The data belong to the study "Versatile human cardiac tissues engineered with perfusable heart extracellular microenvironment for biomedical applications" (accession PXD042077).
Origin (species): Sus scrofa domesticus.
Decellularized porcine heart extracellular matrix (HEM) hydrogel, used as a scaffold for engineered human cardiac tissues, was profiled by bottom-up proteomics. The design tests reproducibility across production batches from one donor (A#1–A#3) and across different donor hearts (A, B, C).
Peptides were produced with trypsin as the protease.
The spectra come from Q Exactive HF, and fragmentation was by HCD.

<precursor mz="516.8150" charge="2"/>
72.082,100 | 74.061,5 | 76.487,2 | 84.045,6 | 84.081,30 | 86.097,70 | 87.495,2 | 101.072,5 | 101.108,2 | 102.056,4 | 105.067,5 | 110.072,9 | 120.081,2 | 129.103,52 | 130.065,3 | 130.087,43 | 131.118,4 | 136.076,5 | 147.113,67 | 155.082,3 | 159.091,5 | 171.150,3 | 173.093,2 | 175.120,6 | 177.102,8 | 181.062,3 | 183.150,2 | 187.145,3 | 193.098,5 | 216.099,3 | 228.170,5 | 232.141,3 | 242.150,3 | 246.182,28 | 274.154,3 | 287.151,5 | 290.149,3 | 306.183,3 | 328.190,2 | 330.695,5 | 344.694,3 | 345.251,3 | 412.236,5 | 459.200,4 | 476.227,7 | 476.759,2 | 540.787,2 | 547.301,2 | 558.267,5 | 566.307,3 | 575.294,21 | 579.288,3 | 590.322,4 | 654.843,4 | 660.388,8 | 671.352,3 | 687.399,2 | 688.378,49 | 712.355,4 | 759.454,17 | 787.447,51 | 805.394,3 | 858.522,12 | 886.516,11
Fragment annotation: 147.113 (y1), 246.182 (y2), 345.251 (y3), 476.227 (b3), 575.294 (b4), 688.378 (b5), 344.694 (b5++), 787.447 (b6), 886.516 (b7), 129.103 (y1-H2O), 130.087 (y1-NH3), 228.170 (y2-H2O), 459.200 (b3-NH3), 558.267 (b4-NH3), 671.352 (b5-NH3), 177.102 (a1), 547.301 (a4), 660.388 (a5), 759.454 (a6), 858.522 (a7), 328.190 (int. DVI), 72.082 (immonium V), 84.081 (immonium K-NH3), 86.097 (immonium L/I), 101.108 (immonium K), 120.081 (immonium F)
Call: [Carbamidomethyl]-FRDVIVVK, 45%; alternatively FRD[Carbamidomethyl]VIVVK, 20%
Too few site-determining ions to place the modification firmly.
Precursor neutral mass: 1031.615 Da